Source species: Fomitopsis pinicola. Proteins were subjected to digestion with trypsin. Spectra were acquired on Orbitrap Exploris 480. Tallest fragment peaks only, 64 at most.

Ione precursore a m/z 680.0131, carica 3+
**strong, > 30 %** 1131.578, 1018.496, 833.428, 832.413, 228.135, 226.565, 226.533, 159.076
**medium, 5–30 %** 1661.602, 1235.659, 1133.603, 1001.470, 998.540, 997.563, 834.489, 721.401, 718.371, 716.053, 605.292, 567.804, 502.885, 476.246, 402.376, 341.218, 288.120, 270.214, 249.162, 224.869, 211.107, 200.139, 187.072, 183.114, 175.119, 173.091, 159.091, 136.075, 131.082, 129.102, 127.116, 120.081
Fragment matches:
a2	131.08
imm(Y)	136.08
b2	159.08
y1	175.12
b3	288.12
y10++	567.80
y7	721.40
y8	834.49
y9	997.56
y11	1235.66
ID: TGEAETITTHYLAALGAYR [90%]
Explained intensity: 19%
Backbone bonds with an ion: 8 of 18
Order taken from the database: T1-G2, A4-T8, A13-Y18
Likely also present: INLWNLEVSDR/2 at m/z 679.86, with b2 228.14, b3 341.22, y4 476.25, y5 605.29, y6 718.37, y7 832.41, y8 1018.50, y9 1131.58